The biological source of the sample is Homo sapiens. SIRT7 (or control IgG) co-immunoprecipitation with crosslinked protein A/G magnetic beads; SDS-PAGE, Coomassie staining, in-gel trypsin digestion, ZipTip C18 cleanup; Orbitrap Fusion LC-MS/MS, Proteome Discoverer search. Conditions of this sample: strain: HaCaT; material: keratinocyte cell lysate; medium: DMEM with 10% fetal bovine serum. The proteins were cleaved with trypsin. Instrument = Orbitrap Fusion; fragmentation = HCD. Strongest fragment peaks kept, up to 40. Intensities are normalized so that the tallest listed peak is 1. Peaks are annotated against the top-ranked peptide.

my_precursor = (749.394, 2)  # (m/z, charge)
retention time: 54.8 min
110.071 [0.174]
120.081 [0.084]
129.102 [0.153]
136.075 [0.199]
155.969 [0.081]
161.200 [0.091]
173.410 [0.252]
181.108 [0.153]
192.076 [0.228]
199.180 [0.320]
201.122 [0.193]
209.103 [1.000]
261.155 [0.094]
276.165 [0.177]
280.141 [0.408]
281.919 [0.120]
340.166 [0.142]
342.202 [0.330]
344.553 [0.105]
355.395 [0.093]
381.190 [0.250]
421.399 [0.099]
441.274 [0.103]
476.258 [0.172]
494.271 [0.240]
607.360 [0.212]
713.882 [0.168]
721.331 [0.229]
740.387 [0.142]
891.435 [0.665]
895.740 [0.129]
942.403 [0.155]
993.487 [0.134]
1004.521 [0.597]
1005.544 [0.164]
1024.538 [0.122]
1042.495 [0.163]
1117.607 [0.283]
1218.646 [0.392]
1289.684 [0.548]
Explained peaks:
y2	276.165
y6	721.331
y8	891.435
y9	1004.521
y10	1117.607
y11	1218.646
y12	1289.684
y13²⁺	713.882
b2	209.103
b3	280.141
b4	381.190
b5	494.271
b6	607.360
b5-H2O	476.258
a2	181.108
precursor-H2O²⁺	740.387
immonium H	110.071
Peptide call: AHATLLGLANMETR
Probability correct: 0.99
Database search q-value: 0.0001; Protein: Nuclear pore complex protein Nup133 (NUP133, Q8WUM0); Residues: 949-962; Protein's organism: Homo sapiens; Neutral mass: 1496.773 Da; Order not fixed by the main ion series: G7-L8, A9-E12, T13-R14